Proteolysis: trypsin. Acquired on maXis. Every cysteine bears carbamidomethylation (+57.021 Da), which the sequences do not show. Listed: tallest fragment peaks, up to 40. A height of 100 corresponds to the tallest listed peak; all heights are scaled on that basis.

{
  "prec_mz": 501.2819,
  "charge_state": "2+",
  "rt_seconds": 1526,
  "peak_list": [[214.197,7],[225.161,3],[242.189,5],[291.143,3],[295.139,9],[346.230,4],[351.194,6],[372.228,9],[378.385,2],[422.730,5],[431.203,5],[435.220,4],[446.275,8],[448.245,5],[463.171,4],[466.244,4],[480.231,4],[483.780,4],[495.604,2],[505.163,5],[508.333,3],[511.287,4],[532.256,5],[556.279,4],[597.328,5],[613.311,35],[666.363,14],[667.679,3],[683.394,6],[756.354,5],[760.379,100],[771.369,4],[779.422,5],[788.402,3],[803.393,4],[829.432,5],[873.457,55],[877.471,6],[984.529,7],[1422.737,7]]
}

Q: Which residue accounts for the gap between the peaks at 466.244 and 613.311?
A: Peak-to-peak difference 147.067; matches phenylalanine (F), residue mass 147.068.

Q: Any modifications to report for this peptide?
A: No, there is none to report.

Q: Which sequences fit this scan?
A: KLFFFSGR
Estimated confidence: 99%

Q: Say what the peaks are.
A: b(2)-NH3 at 225.161; b(2) at 242.189; b(3)-NH3 at 372.228; y(4) at 466.244; y(5) at 613.311; b(5)-NH3 at 666.363; b(5) at 683.394; y(6) at 760.379; y(7) at 873.457

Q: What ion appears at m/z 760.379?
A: The signal at m/z 760.379 is annotated y(6): the last 6 residues (FFFSGR), charge 1+.

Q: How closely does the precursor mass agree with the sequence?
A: With a calculated m/z of 501.2820, the error comes to -0.2 ppm.

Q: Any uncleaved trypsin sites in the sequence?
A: The sequence shows 1: after K1.